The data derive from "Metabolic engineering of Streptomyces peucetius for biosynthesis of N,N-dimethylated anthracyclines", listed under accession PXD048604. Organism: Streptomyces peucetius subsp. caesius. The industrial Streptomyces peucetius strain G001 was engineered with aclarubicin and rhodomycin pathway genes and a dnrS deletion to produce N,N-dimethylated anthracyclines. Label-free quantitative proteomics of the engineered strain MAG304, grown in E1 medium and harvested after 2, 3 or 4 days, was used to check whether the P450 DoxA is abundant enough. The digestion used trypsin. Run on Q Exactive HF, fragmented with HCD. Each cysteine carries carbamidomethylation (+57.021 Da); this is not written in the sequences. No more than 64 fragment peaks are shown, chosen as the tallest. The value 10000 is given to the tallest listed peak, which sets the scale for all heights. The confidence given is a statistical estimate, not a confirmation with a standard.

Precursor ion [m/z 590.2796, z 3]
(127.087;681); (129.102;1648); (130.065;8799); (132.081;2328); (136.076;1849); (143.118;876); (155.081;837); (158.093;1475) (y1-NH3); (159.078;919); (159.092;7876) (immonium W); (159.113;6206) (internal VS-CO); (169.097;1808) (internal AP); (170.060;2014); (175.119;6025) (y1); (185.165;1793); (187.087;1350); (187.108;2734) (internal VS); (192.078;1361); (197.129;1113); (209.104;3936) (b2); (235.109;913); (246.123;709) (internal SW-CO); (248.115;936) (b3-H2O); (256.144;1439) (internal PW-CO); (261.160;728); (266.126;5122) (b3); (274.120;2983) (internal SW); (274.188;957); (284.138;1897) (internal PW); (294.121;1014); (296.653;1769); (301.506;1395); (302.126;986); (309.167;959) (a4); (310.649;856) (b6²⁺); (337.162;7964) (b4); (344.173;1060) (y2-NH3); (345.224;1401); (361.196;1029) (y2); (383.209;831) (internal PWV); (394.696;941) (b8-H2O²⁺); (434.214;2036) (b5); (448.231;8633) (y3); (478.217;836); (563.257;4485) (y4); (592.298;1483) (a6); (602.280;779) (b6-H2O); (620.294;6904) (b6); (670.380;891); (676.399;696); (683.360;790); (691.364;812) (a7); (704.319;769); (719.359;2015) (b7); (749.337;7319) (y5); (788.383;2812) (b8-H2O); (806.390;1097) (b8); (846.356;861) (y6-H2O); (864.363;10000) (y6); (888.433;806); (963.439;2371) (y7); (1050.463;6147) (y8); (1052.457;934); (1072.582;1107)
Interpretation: AHGAPWVSVDWDSWR
Est. probability: 0.99
Formula: C82H109N23O22 | Calculated monoisotopic mass: 1767.8118 Da | Intensity explained: 73% | Backbone bonds with an ion: 13 of 14 | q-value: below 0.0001 | Measured neutral mass: 1767.817 Da